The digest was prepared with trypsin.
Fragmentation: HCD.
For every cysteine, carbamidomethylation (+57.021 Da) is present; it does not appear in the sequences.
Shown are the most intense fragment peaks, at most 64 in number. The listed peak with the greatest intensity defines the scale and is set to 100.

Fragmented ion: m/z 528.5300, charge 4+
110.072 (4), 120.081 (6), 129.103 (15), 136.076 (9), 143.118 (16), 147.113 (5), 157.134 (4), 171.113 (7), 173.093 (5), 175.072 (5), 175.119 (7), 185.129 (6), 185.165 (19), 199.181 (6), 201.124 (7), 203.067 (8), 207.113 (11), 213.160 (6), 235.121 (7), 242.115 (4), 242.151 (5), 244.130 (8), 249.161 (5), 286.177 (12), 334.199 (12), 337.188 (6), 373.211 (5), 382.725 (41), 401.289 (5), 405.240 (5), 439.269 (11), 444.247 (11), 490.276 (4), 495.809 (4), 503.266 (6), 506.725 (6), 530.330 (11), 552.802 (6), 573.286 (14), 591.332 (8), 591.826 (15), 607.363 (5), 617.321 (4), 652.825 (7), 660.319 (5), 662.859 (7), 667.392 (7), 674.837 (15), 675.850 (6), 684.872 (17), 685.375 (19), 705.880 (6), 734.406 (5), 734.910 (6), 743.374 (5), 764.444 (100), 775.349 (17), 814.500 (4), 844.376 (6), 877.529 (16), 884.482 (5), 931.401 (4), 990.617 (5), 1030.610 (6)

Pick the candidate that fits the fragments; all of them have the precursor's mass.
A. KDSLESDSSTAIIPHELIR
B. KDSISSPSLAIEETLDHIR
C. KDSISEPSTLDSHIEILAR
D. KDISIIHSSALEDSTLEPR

A fits best.

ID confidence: very high
Interpreted peaks:
ion	m/z
y1	175.119
y3	401.289
y4	530.330
y5	667.392
y5 2+	334.199
y6	764.444
y6 2+	382.725
y7	877.529
y7 2+	439.269
y8	990.617
y8 2+	495.809
b2	244.130
b4	444.247
b5	573.286
b6	660.319
b7	775.349
b8-H2O	844.376
b9-H2O	931.401
internal AI-CO	157.134
internal TA	173.093
internal SS	175.072
internal AI	185.129
internal SL	201.124
internal DS	203.067
internal PH	235.121
internal TAI	286.177
internal STAI	373.211
immonium H	110.072